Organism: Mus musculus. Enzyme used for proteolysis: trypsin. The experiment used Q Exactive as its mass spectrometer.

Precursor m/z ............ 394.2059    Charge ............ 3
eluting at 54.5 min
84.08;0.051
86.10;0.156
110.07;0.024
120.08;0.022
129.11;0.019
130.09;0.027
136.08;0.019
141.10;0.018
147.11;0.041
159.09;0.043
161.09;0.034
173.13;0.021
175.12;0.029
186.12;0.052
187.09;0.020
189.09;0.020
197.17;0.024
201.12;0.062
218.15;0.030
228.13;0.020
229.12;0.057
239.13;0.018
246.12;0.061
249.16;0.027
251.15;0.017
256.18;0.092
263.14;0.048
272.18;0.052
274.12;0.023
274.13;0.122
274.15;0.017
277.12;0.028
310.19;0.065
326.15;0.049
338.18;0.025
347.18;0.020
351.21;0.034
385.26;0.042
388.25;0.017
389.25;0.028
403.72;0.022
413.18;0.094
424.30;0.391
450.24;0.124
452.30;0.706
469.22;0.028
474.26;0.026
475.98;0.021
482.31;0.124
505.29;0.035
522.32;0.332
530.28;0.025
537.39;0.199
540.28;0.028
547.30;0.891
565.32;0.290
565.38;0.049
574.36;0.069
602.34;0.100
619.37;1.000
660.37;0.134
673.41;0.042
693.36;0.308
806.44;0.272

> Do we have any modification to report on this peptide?
No modification to report.

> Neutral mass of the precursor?
1179.596 Da; that is (m/z − 1.00728) times 3.

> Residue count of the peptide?
It contains 10 residues.

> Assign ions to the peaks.
147.11 [y1 +K]; 218.15 [y2 +A]; 450.24 [y4 +TM]; 693.36 [y6 +KD]; 347.18 [y6^2]; 806.44 [y7 +I]; 403.72 [y7^2]; 540.28 [y9^2 +SW]; 189.09 [b2 +TS]; 130.09 [y1-17]; 201.12 [y2-17]; 274.13 [y5-18^2]; 338.18 [y6-18^2]; 161.09 [a2]; 84.08 [K-17 immonium]; 86.10 [L/I immonium]; 159.09 [W immonium]

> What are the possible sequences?
- TSWIKDTMAK: near certain

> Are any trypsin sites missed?
Yes: after K5 (1 in all).

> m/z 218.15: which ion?
m/z 218.15 corresponds to y2, i.e. the last 2 residues (AK), charge 1+.